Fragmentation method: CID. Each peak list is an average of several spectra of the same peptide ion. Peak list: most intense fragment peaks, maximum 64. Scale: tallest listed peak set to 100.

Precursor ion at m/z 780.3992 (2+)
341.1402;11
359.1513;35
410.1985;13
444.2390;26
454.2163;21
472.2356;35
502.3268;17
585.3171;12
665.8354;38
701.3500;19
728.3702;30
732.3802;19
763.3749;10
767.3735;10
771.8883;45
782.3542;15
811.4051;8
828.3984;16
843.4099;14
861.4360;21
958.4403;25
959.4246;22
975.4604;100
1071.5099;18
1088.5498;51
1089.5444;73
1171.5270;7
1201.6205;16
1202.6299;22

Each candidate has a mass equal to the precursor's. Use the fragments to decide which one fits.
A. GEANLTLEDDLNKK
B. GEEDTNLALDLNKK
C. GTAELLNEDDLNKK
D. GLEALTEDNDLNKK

Answer: C

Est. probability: 0.99
Peaks accounted for: 975.4604 -> y8; 1088.5498 -> y9; 665.8354 -> y11^2; 359.1513 -> b4; 472.2356 -> b5; 444.2390 -> a5; 958.4403 -> y8-17; 1202.6299 -> y10+i; 454.2163 -> b5-18; 732.3802 -> y6; 701.3500 -> y12^2; 1071.5099 -> y9-17; 502.3268 -> y4; 1201.6205 -> y10; 828.3984 -> b8; 843.4099 -> y7-18; 585.3171 -> b6; 341.1402 -> b4-18; 1171.5270 -> b11